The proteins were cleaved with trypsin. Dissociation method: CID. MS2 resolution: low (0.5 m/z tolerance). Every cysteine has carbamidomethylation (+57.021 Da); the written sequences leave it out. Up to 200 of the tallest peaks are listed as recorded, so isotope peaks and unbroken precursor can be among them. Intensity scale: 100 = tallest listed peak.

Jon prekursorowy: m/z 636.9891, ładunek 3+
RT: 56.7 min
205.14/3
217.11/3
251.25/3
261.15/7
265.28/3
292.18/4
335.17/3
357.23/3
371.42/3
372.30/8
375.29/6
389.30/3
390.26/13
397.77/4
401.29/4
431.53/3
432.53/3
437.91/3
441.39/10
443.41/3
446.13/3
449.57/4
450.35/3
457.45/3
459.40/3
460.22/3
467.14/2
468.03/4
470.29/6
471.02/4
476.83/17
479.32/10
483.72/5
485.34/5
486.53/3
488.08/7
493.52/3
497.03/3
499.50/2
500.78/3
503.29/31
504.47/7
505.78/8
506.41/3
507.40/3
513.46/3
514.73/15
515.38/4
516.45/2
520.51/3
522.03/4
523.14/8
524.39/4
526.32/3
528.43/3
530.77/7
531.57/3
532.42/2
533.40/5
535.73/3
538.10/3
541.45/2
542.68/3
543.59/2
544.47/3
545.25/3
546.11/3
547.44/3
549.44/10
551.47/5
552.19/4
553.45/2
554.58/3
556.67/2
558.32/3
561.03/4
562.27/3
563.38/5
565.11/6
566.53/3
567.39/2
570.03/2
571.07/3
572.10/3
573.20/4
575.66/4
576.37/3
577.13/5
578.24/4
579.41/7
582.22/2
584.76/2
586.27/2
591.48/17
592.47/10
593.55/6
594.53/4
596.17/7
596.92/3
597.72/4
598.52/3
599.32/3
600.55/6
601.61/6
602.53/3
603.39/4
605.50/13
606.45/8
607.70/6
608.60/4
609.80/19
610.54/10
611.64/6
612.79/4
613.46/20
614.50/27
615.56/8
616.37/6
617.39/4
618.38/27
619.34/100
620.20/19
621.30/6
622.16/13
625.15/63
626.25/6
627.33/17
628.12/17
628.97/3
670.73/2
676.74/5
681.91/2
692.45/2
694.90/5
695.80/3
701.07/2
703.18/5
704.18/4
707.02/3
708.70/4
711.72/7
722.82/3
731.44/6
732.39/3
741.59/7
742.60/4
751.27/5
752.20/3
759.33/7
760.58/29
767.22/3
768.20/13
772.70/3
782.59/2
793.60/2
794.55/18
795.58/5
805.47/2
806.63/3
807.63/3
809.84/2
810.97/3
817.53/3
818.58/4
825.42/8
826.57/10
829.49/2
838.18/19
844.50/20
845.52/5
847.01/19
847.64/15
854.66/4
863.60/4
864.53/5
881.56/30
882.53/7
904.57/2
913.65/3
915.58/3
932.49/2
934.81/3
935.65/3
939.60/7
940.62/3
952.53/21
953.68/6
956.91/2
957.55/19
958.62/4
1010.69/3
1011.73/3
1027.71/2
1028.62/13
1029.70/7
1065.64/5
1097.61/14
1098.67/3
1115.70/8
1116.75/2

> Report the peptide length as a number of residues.
It contains 17 residues.

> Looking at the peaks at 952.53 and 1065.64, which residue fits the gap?
With a residue mass of 113.08, leucine or isoleucine (L/I) matches the gap of 113.11.

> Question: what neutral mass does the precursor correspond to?
1907.945 Da. Working: subtract the proton mass 1.00728 from the m/z, then multiply by 3.

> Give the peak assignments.
- 217.11: b2
- 372.30: y3-H2O
- 390.26: y3
- 441.39: y7++
- 476.83: y8++
- 479.32: b9++
- 503.29: y4
- 504.47: y4 isotope
- 514.73: b10++
- 549.44: b11-H2O++
- 613.46: y5-H2O
- 760.58: b14++
- 768.20: y13++
- 794.55: y6
- 795.58: y6 isotope
- 838.18: y15-H2O++
- 844.50: b8
- 845.52: b8 isotope
- 847.01: y15++
- 881.56: y7
- 882.53: y7 isotope
- 952.53: y8
- 953.68: y8 isotope
- 957.55: b9
- 958.62: b9 isotope
- 1028.62: b10
- 1029.70: b10 isotope
- 1065.64: y9
- 1097.61: b11-H2O
- 1098.67: b11-H2O isotope

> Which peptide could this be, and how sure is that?
DTGTIQDLLASYQLENK
Confidence in the match: 99%
Also possible: nothing close

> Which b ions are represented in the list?
b2, b8, b9, b10 and b14.

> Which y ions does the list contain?
y3, y4, y6, y7, y8, y9, y13 and y15.

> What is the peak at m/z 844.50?
At m/z 844.50: b8, corresponding to the first 8 residues (DTGTIQDL), charge 1+.

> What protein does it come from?
Sulfur carrier protein ThiS (thiS, O31617), residues 14 to 30.